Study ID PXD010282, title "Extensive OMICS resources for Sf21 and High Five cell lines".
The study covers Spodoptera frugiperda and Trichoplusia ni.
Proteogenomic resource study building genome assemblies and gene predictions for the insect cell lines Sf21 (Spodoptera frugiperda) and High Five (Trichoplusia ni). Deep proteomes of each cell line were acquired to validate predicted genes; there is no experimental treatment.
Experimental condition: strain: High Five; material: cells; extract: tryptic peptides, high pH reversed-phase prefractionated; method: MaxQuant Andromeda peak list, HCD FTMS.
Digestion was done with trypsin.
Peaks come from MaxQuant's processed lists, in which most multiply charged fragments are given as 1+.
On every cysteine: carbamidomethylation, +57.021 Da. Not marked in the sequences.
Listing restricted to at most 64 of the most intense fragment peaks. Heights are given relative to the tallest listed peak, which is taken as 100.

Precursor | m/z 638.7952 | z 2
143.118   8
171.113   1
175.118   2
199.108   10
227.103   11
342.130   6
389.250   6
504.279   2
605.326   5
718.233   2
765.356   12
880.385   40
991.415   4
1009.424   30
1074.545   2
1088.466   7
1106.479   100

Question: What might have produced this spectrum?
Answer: GLPEDCTDTIR
Confidence in the match: 0.99

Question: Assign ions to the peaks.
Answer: 143.12 [a2] | 171.11 [b2] | 175.12 [y1] | 199.11 [int PE-CO] | 227.10 [int PE] | 342.13 [int PED] | 389.25 [y3] | 504.28 [y4] | 605.33 [y5] | 718.23 [int PEDCTD] | 765.36 [y6] | 880.39 [y7] | 991.42 [y8-H2O] | 1009.42 [y8] | 1088.47 [y9-H2O] | 1106.48 [y9]